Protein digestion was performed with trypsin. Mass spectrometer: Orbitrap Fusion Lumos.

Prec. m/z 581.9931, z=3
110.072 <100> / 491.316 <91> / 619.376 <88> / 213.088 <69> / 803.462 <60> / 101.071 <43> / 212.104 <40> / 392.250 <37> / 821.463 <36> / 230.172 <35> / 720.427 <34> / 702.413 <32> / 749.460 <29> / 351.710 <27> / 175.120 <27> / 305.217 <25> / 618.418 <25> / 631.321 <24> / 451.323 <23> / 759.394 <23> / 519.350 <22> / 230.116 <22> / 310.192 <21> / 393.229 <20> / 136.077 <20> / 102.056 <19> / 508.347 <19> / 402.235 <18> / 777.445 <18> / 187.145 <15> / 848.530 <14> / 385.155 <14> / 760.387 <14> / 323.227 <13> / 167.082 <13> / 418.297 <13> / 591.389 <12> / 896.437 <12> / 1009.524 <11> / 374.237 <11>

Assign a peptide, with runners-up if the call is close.
(tmtpro)-LTVMVHQAAEQGR (99%)

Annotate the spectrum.
110.072 Imm-H, 101.071 Imm-Q, 749.460 b4, 175.120 y1, 305.217 cleaved tag, 618.418 b3, 631.321 y6, 519.350 b2, 102.056 Imm-E, 848.530 b5, 418.297 b1, 896.437 y8

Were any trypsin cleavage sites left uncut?
Zero missed sites.

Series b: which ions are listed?
b1, b2, b3, b4 and b5.

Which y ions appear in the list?
y1, y6 and y8.